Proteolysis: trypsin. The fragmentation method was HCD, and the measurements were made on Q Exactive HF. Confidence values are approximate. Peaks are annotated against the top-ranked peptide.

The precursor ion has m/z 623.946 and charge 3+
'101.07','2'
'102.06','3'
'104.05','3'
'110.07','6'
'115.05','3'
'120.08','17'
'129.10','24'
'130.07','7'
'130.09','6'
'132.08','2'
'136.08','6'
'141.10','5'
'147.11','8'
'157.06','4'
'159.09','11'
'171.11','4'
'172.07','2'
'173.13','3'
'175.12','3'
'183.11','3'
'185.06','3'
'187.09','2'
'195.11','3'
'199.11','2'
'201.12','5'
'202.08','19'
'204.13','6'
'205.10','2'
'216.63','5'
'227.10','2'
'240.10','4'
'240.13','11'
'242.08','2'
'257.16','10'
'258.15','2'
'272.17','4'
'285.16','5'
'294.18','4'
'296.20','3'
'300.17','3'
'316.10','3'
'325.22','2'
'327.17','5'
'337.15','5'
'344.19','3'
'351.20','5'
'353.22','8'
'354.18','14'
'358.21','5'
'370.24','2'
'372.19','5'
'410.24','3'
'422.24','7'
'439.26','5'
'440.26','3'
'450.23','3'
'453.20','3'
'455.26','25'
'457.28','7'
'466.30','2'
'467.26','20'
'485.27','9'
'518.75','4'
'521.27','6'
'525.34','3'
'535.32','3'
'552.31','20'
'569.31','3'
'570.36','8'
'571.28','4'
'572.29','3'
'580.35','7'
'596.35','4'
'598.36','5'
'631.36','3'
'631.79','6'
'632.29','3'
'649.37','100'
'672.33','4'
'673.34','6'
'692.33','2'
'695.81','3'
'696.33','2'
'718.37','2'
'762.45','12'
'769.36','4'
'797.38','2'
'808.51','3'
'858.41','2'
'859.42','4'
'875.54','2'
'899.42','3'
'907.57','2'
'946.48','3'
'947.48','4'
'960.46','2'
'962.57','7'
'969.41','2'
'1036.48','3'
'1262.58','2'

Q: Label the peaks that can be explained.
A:
y1	147.11
y2	294.18
y3 2+	183.11
y4	422.24
y5	569.31
y5 2+	285.16
y8	899.42
y9	1036.48
y9 2+	518.75
y11	1262.58
y11 2+	631.79
y13 2+	695.81
y14 2+	769.36
b2	202.08
y1-H2O	129.10
y1-NH3	130.09
b2-NH3	185.06
b3-NH3	316.10
E immonium	102.06
M immonium	104.05
H immonium	110.07
F immonium	120.08

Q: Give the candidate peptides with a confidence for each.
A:
* SNMFGAPEHNTDFGAFK, probability 0.99
Another precursor seems to contribute: GGGLSLLPPPPGGK, 2+, precursor 623.86. Ions: b2 115.05, b3 172.07, y2 204.13, y4 358.21, b5 372.19, y5 455.26, b6 485.27, y6 552.31, b7 598.36, y7 649.37, y8 762.45, y10 962.57